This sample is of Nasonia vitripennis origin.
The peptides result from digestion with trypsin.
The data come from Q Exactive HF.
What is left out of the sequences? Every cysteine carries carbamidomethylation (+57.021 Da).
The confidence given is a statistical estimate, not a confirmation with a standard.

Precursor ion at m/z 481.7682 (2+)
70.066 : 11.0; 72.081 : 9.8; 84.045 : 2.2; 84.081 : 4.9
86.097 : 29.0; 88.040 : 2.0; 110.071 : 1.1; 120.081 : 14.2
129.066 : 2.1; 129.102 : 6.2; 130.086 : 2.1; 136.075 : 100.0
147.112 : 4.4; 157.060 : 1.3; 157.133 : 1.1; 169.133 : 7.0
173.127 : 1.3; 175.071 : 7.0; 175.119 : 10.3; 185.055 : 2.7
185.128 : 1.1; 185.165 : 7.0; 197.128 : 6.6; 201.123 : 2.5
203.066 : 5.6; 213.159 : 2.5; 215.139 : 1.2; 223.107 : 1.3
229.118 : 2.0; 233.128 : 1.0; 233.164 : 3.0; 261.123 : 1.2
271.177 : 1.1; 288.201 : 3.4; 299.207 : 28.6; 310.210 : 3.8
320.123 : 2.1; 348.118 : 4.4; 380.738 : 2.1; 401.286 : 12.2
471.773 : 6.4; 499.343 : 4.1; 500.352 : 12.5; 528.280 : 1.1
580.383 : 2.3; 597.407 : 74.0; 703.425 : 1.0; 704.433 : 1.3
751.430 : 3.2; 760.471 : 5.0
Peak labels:
175.119  y1 +R
288.201  y2 +I
401.286  y3 +L
500.352  y4 +V
597.407  y5 +P
299.207  y5^2
760.471  y6 +Y
380.738  y6^2
203.066  b2 +DS
271.177  y2-NH3
580.383  y5-NH3
185.055  b2-H2O
348.118  b3-H2O
88.040  a1
175.071  a2
169.133  int(PV-CO)
185.165  int(VL-CO)
197.128  int(PV)
213.159  int(VL)
233.128  int(YP-CO)
261.123  int(YP)
310.210  int(PVL)
70.066  immonium P
72.081  immonium V
86.097  immonium L/I
136.075  immonium Y
Ranked matches:
* DSYPVLIR, 99%
Elemental formula: C44H71N11O13 | Calculated monoisotopic mass: 961.5233 Da | Explained intensity: 83% | Cleavages seen: 6 of 7 | Measured neutral mass: 961.522 Da | Residues the ladder does not order: D1-S2